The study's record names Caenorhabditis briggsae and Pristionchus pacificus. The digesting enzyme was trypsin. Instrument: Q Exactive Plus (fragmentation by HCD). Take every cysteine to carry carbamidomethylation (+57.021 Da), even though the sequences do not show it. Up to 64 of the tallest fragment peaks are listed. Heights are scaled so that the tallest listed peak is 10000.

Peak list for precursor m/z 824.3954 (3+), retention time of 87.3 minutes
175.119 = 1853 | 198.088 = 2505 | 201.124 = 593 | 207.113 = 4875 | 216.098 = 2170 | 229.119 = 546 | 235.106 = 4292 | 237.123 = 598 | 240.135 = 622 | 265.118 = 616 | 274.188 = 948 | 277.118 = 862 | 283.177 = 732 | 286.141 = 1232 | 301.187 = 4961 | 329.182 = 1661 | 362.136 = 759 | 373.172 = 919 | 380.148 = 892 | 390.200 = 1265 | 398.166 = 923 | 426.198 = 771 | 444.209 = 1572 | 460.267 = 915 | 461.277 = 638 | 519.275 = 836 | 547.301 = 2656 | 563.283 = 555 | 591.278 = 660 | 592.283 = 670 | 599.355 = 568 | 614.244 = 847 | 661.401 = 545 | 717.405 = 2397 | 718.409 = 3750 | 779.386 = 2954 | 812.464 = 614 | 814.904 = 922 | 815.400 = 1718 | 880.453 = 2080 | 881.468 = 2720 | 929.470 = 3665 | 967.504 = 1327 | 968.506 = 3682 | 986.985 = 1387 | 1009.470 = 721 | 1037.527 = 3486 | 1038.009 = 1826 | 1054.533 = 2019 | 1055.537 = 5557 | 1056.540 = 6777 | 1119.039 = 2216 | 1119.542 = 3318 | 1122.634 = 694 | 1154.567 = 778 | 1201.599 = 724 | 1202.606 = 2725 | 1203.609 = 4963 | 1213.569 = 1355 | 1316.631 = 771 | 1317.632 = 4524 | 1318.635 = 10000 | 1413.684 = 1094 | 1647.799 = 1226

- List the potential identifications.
  YAYTDPIPHSLGFETPSFWSR [near certain, 99%]

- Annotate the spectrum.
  {"175.119": "y1", "779.386": "y6", "390.200": "y6^2", "1009.470": "y8", "1213.569": "y10", "1413.684": "y12", "1647.799": "y14", "929.470": "y16^2", "986.985": "y17^2", "1119.039": "y19^2", "1154.567": "y20^2", "235.106": "b2", "614.244": "b5", "815.400": "y14-18^2", "207.113": "a2", "286.141": "int(TPS)", "362.136": "int(YTD-18)", "380.148": "int(YTD)", "1119.542": "y19^2+i"}

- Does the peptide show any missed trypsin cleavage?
  No site was missed.